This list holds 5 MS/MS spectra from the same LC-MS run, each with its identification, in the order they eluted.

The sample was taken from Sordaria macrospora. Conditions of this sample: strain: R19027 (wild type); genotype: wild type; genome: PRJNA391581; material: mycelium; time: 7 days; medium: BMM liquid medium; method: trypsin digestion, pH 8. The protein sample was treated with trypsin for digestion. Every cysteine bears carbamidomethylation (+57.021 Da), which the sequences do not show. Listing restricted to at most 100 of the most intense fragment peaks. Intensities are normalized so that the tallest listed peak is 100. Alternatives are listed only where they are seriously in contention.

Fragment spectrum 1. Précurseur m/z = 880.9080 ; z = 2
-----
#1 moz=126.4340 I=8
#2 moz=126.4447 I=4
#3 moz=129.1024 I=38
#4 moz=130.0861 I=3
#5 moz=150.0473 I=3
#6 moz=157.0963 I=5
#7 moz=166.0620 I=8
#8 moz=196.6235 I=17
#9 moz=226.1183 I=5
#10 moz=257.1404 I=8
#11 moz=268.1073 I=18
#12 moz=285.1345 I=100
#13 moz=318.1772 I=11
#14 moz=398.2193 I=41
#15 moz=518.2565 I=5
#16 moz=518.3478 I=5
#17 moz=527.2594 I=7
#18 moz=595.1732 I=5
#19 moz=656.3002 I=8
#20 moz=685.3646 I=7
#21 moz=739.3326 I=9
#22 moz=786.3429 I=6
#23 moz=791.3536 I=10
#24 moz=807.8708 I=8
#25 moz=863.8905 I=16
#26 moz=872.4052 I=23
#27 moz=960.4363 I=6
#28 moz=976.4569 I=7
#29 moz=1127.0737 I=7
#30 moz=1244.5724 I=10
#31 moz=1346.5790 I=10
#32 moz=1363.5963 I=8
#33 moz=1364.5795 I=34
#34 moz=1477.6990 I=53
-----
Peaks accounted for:
318.18 → y3 +GNK
518.26 → y5 +AE
791.35 → y8 +GTD
1363.60 → y13
285.13 → b2 +FH
398.22 → b3 +I
527.26 → b4 +E
656.30 → b5 +E
129.10 → y1-H2O
130.09 → y1-NH3
1346.58 → y13-NH3
257.14 → a2
What it could be:
#1 FHIEEEGKGTDAEGNK - 99%
Calculated mass: 1759.8013 Da
Taxon: Sordaria macrospora
Order not shown by the fragments: F1-H2, E6-K8, G9-D11, A12-E13, G14-K16

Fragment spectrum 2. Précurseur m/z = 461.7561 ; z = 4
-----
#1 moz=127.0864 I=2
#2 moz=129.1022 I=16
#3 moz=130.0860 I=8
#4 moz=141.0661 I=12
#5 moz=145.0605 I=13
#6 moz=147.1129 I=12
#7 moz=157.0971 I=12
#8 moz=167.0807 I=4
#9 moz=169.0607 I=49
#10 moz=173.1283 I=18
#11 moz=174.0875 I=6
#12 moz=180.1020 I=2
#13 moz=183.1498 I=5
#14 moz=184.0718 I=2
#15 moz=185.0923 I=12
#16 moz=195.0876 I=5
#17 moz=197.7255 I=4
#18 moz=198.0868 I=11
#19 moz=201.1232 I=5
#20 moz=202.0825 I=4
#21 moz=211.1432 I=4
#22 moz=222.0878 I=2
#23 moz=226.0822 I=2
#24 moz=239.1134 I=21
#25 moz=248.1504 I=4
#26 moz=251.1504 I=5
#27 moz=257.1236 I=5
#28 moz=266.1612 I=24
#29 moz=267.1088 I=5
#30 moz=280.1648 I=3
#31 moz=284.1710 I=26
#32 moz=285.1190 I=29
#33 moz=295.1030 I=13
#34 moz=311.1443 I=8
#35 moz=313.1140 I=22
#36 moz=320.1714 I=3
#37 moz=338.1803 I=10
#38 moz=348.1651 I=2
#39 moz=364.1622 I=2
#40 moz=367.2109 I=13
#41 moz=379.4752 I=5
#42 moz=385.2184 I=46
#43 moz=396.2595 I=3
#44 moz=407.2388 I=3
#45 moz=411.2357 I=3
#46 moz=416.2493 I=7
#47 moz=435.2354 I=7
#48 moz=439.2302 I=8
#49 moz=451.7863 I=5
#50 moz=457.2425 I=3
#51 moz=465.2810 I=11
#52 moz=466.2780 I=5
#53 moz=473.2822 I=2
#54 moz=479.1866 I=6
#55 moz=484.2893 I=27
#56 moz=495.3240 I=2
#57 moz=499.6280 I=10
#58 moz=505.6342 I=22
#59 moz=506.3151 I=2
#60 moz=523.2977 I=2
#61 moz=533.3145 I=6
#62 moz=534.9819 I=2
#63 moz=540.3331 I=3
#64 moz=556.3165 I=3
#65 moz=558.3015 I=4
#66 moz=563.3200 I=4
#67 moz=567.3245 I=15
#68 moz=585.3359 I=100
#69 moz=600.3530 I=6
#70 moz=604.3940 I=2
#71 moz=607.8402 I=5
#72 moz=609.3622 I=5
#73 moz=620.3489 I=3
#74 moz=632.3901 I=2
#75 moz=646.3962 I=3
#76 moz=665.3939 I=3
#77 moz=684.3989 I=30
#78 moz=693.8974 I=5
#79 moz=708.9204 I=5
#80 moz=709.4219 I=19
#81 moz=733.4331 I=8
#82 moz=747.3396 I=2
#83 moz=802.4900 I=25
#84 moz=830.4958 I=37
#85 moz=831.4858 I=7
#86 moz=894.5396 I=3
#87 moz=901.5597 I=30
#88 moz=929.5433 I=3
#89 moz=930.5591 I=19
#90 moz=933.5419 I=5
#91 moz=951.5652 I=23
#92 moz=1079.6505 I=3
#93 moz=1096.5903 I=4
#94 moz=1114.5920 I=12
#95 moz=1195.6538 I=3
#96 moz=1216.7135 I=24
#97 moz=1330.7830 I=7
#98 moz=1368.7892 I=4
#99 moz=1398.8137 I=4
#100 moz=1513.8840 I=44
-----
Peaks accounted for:
147.11 → y1 +K
284.17 → y2 +H
385.22 → y3 +T
484.29 → y4 +V
585.34 → y5 +T
684.40 → y6 +V
894.54 → y8 +PL
951.57 → y9 +G
1079.65 → y10 +K
540.33 → y10 2+
1216.71 → y11 +H
708.92 → y13 2+ +SI
1513.88 → y14 +P
129.10 → y1-H2O
130.09 → y1-NH3
266.16 → y2-H2O
367.21 → y3-H2O
466.28 → y4-H2O
567.32 → y5-H2O
933.54 → y9-H2O
600.35 → y11-NH3 2+
1398.81 → y13-H2O
169.06 → b2-H2O
226.08 → b3-H2O
313.11 → b4-H2O
747.34 → b8-H2O
145.06 → internal-GS
157.10 → internal-SP-CO
167.08 → internal-SP-H2O
173.13 → internal-SI-CO
183.15 → internal-PL-CO
184.07 → internal-GGS-H2O
185.09 → internal-SP
201.12 → internal-SI
202.08 → internal-GGS
211.14 → internal-PL
239.11 → internal-TH
251.15 → internal-IH
320.17 → internal-SIH-H2O
338.18 → internal-SIH
396.26 → internal-KGPL
435.24 → internal-PSIH
439.23 → internal-TVTH
620.35 → internal-PSIHKG
What it could be:
#1 EGGSPSIHKGPLVTVTHK - 99%
Calculated mass: 1842.9952 Da
Taxon: Sordaria macrospora
Order not shown by the fragments: E1-S4, S6-I7, P11-L12

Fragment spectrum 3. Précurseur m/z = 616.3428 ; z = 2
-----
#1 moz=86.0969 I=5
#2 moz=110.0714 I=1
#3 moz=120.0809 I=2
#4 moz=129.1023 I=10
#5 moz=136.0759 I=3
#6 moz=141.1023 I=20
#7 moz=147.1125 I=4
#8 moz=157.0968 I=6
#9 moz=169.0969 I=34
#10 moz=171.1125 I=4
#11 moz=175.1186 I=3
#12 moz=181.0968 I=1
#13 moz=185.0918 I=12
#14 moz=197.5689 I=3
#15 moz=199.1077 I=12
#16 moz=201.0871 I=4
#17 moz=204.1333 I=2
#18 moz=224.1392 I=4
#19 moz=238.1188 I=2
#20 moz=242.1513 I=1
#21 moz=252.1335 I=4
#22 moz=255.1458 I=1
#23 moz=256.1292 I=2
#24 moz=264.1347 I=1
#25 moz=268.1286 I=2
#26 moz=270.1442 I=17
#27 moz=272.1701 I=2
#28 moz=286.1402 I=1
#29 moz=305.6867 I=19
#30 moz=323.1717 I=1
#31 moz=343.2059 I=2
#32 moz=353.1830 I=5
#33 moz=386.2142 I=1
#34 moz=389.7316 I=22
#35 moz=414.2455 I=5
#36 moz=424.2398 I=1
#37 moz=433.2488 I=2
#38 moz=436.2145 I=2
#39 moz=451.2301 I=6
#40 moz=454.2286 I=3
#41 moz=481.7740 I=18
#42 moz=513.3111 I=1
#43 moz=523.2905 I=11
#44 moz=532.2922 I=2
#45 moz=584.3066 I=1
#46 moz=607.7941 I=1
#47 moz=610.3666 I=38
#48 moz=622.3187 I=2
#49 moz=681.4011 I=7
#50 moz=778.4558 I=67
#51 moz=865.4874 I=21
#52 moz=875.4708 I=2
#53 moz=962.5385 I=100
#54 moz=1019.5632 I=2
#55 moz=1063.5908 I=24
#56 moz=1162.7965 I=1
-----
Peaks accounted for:
175.12 → y1 +R
272.17 → y2 +P
343.21 → y3 +A
414.25 → y4 +A
513.31 → y5 +V
610.37 → y6 +P
305.69 → y6 2+
681.40 → y7 +A
778.46 → y8 +P
389.73 → y8 2+
865.49 → y9 +S
433.25 → y9 2+
962.54 → y10 +P
481.77 → y10 2+
1063.59 → y11 +T
532.29 → y11 2+
169.10 → b2 +AP
270.14 → b3 +T
454.23 → b5 +PS
622.32 → b7 +PA
255.15 → y2-NH3
424.24 → y9-H2O 2+
523.29 → y11-H2O 2+
252.13 → b3-H2O
436.21 → b5-H2O
141.10 → a2
242.15 → a3
157.10 → internal-PS-CO
171.11 → internal-VA
181.10 → internal-PT-H2O
185.09 → internal-PS
199.11 → internal-PT
238.12 → internal-SPA-H2O
256.13 → internal-SPA
268.13 → internal-TPS-H2O
286.14 → internal-TPS
353.18 → internal-PSPA
What it could be:
#1 APTPSPAPVAAPR - 99%
Calculated mass: 1230.6721 Da
Taxon: Sordaria macrospora
Order not shown by the fragments: A1-P2

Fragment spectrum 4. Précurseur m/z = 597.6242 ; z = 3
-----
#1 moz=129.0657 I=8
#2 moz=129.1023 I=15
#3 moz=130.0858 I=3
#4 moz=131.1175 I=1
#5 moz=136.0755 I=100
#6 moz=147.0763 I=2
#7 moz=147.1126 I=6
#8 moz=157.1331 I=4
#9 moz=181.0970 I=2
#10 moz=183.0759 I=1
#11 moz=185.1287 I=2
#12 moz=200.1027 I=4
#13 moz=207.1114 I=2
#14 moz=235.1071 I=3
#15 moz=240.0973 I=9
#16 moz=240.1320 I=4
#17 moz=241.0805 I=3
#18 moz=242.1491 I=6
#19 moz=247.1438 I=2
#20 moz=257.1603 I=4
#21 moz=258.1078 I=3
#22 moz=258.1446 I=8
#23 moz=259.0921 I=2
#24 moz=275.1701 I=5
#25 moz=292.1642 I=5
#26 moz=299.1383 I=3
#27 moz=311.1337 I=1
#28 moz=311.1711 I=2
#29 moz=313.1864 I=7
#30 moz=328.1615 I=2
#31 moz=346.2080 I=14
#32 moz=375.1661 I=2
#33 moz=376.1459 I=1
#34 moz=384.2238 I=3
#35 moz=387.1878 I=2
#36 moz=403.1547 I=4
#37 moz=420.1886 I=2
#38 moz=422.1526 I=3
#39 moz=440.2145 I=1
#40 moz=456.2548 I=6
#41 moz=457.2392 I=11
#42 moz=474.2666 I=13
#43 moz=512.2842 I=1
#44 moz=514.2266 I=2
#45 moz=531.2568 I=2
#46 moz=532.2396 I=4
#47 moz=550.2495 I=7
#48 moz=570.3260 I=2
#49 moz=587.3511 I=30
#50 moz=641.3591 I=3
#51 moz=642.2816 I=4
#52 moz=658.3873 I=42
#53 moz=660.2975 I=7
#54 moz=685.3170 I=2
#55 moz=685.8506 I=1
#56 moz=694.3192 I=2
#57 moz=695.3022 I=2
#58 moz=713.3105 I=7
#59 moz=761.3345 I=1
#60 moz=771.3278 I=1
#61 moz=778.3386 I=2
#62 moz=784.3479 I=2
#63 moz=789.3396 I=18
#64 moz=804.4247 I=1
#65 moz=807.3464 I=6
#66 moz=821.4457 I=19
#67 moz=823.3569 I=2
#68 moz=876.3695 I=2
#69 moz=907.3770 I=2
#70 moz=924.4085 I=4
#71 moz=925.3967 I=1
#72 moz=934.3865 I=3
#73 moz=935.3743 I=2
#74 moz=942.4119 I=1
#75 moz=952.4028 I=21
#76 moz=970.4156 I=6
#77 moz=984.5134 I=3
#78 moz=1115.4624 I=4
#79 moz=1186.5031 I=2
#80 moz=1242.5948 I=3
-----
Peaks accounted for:
147.11 → y1 +K
275.17 → y2 +Q
346.21 → y3 +A
474.27 → y4 +Q
587.35 → y5 +L
658.39 → y6 +A
821.45 → y7 +Y
984.51 → y8 +Y
1242.59 → y10 +EE
685.85 → y11 2+ +K
258.11 → b2 +EQ
807.35 → b6
970.42 → b7 +Y
129.10 → y1-H2O
130.09 → y1-NH3
257.16 → y2-H2O
258.14 → y2-NH3
456.25 → y4-H2O
457.24 → y4-NH3
570.33 → y5-NH3
641.36 → y6-NH3
804.42 → y7-NH3
240.10 → b2-H2O
241.08 → b2-NH3
531.26 → b4-H2O
532.24 → b4-NH3
660.30 → b5-H2O
789.34 → b6-H2O
952.40 → b7-H2O
1115.46 → b8-H2O
1186.50 → b9-H2O
157.13 → internal-AL-CO
185.13 → internal-AL
200.10 → internal-QA
207.11 → internal-YA-CO
235.11 → internal-YA
242.15 → internal-LQ
259.09 → internal-EE
292.16 → internal-YK
313.19 → internal-ALQ
328.16 → internal-QAQ
384.22 → internal-ALQA
387.19 → internal-KEE
422.15 → internal-EEY
550.25 → internal-YKEE
136.08 → Y immonium
What it could be:
#1 EQYKEEYYALQAQK - 99%
Calculated mass: 1789.8523 Da
Taxon: Sordaria macrospora
Order not shown by the fragments: E1-Q2

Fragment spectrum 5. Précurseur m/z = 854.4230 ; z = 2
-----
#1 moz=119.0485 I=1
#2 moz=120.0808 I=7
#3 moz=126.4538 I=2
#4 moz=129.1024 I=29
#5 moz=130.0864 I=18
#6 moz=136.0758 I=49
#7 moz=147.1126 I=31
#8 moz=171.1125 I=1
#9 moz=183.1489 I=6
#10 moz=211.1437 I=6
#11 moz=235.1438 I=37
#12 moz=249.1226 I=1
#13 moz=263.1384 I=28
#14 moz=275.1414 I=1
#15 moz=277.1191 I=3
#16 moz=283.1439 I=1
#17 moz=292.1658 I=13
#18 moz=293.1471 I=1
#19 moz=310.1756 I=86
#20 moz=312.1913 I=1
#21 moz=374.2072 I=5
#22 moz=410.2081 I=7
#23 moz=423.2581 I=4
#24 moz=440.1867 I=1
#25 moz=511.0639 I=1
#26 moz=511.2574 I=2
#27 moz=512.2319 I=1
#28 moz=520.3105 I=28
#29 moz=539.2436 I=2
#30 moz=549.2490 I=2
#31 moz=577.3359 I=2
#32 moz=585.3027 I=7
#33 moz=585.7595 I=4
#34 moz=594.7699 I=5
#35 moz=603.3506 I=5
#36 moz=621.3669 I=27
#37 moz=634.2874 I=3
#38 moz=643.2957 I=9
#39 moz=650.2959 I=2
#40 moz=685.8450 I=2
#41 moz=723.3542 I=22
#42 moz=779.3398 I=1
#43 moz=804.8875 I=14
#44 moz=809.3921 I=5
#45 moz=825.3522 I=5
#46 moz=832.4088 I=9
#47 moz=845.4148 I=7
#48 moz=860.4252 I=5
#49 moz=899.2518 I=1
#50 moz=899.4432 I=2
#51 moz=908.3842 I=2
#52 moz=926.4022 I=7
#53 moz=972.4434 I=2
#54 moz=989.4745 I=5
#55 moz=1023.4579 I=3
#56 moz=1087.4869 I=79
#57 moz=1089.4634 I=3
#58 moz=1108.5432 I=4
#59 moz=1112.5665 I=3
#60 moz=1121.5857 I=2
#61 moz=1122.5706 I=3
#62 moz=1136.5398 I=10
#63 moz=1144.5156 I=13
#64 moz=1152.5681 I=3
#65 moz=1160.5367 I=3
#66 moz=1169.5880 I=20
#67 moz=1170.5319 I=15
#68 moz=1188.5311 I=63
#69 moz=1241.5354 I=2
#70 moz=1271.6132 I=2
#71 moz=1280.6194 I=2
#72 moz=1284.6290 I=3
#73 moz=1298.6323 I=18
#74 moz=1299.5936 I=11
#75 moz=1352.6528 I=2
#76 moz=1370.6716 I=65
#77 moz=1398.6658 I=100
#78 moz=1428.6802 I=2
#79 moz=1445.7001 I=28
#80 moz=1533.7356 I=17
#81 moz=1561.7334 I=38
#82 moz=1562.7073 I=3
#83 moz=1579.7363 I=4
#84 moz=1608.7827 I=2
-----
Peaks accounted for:
147.11 → y1 +K
310.18 → y2 +Y
423.26 → y3 +I
520.31 → y4 +P
621.37 → y5 +T
899.44 → y7 +YD
1112.57 → y9 +GR
1169.59 → y10 +G
585.30 → y10 2+
1298.63 → y11 +E
1445.70 → y12 +F
723.35 → y12 2+
1608.78 → y13 +Y
804.89 → y13 2+
263.14 → b2 +VY
410.21 → b3 +F
539.24 → b4 +E
809.39 → b7 +GGR
972.44 → b8 +Y
1087.49 → b9 +D
1188.53 → b10 +T
594.77 → b10 2+
643.30 → b11 2+ +P
1398.67 → b12 +I
1561.73 → b13 +Y
129.10 → y1-H2O
130.09 → y1-NH3
292.17 → y2-H2O
293.15 → y2-NH3
603.35 → y5-H2O
1152.57 → y10-NH3
1280.62 → y11-H2O
1428.68 → y12-NH3
1170.53 → b10-H2O
585.76 → b10-H2O 2+
634.29 → b11-H2O 2+
235.14 → a2
511.26 → a4
1160.54 → a10
1370.67 → a12
1533.74 → a13
845.41 → prec-H2O 2+
183.15 → internal-PI-CO
211.14 → internal-PI
249.12 → internal-FE-CO
277.12 → internal-FE
312.19 → internal-TPI
374.21 → internal-PIY
120.08 → F immonium
136.08 → Y immonium
What it could be:
#1 VYFEGGRYDTPIYK - 99%
Calculated mass: 1706.8304 Da
Taxon: Sordaria macrospora
Order not shown by the fragments: G6-R7